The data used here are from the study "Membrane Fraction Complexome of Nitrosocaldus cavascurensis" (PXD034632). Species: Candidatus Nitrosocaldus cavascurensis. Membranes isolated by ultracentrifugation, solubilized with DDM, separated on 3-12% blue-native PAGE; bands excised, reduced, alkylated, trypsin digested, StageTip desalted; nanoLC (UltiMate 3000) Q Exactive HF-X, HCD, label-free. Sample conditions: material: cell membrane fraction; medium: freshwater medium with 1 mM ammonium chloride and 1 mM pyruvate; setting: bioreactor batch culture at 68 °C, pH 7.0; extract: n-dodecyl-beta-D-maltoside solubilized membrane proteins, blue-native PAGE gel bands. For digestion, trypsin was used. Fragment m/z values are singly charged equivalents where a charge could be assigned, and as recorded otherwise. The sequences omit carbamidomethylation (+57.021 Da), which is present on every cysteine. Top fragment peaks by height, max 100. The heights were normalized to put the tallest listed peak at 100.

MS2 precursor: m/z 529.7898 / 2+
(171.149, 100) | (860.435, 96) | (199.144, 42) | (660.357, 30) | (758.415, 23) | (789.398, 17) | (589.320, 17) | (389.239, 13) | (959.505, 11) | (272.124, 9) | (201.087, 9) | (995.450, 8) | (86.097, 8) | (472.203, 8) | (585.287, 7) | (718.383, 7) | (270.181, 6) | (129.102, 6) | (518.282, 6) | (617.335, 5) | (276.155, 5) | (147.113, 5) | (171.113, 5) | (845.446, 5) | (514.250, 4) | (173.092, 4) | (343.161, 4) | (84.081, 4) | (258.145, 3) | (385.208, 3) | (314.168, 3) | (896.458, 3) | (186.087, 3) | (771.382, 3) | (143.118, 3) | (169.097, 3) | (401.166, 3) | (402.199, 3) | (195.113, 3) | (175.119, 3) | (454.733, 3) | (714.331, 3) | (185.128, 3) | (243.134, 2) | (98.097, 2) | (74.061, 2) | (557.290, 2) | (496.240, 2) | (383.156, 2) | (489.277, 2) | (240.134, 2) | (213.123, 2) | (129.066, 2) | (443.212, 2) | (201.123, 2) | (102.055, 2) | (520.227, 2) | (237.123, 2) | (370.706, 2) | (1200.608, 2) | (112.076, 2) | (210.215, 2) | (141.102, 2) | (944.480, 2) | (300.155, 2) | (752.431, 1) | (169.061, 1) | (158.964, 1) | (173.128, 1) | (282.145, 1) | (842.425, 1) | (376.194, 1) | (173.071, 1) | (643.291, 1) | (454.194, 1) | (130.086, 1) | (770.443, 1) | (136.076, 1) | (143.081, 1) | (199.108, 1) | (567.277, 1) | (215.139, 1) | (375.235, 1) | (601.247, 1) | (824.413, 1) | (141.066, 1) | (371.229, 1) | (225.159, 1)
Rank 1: VVAEAAELEK
Probability: 0.99
PTMs: none; Chemical formula: C46H79N11O17; Calculated monoisotopic mass: 1057.5655 Da; Measured neutral mass: 1057.565 Da; Residues whose order the peaks leave open: none
Peak annotations:
a_2 171.149
y_8 860.435
b_2 199.144
y_6 660.357
y_7 789.398
y_5 589.320
y_3 389.239
y_9 959.505
int. AEA 272.124
int. AE 201.087
immonium L/I 86.097
b_3 270.181
y_1-H2O 129.102
y_4 518.282
y_2 276.155
y_1 147.113
int. VA 171.113
int. AE-CO 173.092
int. AEAA 343.161
immonium K-NH3 84.081
y_2-H2O 258.145
int. AAEL 385.208
int. AEL 314.168
y_7-H2O 771.382
int. VA-CO 143.118
int. EAAE 401.166
int. EL 243.134
int. AELE 443.212
immonium E 102.055
int. VAE 300.155
int. VAE-H2O 282.145
y_8-H2O 842.425
y_1-NH3 130.086
int. AA 143.081
int. EL-CO 215.139
y_3-H2O 371.229